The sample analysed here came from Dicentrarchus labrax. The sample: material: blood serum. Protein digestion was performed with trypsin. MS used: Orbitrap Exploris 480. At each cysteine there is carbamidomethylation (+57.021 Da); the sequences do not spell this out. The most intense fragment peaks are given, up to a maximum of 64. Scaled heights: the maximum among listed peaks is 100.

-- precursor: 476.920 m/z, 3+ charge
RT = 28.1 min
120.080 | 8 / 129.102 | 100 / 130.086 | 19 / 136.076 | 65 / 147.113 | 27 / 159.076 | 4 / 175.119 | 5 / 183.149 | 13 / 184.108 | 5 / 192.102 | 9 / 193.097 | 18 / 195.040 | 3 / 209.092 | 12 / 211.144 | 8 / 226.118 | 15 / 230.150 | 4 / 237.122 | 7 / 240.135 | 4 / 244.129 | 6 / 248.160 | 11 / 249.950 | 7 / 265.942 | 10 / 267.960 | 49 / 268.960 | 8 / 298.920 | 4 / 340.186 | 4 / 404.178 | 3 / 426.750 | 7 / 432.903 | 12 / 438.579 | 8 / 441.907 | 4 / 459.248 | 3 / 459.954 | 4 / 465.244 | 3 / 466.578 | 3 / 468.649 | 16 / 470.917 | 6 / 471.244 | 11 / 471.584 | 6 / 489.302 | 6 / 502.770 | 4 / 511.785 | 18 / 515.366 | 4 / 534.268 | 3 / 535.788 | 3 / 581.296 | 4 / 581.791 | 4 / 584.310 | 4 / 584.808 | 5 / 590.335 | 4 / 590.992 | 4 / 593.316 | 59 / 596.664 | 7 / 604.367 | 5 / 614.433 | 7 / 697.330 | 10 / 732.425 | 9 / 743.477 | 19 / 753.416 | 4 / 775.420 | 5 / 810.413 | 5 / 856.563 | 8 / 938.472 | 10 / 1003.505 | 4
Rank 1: DKYYRVDLQTK (99%)
Molecular formula: C64H101N17O20
Share of listed intensity explained: 51%
Bonds covered: 6 of 10
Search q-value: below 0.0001
Source protein: Vitronectin b (vtnb, A0A8C4D8N5)
Protein positions: 402-412
Protein's organism: Dicentrarchus labrax
Precursor neutral mass: 1427.738 Da
Fragment annotation:
mz,ion
147.11,y1
248.16,y2
489.30,y4
511.79,y8^2
593.32,y9^2
438.58,y10^3
244.13,b2
129.10,y1-H2O
130.09,y1-NH3
230.15,y2-H2O
584.31,y9-H2O^2
584.81,y9-NH3^2
226.12,b2-H2O
470.92,p-H2O^3
471.24,p-NH3^3
534.27,int. YRVD
136.08,imm Y